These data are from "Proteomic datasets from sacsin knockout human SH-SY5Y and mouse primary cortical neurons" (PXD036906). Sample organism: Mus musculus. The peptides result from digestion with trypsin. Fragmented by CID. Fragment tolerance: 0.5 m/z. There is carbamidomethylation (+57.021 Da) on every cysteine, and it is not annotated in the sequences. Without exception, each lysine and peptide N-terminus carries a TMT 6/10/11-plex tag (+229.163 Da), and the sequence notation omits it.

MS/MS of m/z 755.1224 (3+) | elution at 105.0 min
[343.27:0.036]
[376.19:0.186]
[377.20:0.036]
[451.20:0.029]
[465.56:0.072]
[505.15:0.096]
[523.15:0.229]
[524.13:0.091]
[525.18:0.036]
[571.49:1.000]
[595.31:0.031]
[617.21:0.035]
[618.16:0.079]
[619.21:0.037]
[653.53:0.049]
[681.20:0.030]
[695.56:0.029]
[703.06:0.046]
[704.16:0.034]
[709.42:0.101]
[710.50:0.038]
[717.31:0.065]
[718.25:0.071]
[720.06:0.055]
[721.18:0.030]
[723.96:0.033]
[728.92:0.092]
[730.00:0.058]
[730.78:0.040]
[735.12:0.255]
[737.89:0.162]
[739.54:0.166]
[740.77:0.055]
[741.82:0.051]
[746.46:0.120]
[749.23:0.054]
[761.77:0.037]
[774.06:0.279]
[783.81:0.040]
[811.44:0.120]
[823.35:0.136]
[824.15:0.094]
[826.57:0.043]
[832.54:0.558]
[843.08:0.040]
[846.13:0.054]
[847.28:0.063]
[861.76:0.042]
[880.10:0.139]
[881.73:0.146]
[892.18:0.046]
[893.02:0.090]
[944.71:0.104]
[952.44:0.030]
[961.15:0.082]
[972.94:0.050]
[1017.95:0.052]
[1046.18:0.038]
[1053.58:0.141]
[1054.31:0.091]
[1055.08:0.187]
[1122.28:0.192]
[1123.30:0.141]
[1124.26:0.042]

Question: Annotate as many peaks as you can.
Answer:
y1 376.19
y2 505.15
y3 618.16
y4 717.31
y7 1122.28
y12++ 961.15
b1 343.27
b6++ 571.49
b8++ 709.42
b9++ 774.06
b10++ 823.35
b11++ 880.10
b12++ 944.71
y1 isotope 377.20
y7 isotope 1123.30

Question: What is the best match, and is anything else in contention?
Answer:
1. LQTKPDYLEVLEK (prob. 0.99)